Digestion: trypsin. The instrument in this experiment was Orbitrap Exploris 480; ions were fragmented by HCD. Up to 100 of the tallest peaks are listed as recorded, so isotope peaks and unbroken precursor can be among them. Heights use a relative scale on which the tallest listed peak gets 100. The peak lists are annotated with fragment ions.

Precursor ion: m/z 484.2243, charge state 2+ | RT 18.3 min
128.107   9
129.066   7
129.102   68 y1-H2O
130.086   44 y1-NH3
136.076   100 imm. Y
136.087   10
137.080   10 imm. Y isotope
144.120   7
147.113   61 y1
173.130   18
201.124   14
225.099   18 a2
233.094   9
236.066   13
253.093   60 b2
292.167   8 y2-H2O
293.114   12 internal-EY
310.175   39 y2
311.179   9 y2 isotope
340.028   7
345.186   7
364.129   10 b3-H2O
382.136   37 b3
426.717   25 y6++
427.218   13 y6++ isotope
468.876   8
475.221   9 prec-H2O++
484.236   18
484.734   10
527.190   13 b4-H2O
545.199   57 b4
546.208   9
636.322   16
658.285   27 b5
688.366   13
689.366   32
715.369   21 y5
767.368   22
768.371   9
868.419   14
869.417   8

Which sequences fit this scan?
DHEYLYK
Probability correct: 0.90

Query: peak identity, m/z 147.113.
The m/z 147.113 peak is y1, meaning the last residue (K), charge 1+.

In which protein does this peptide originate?
Dipeptidyl peptidase 4 (DPP4, P27487), residues 65 to 71.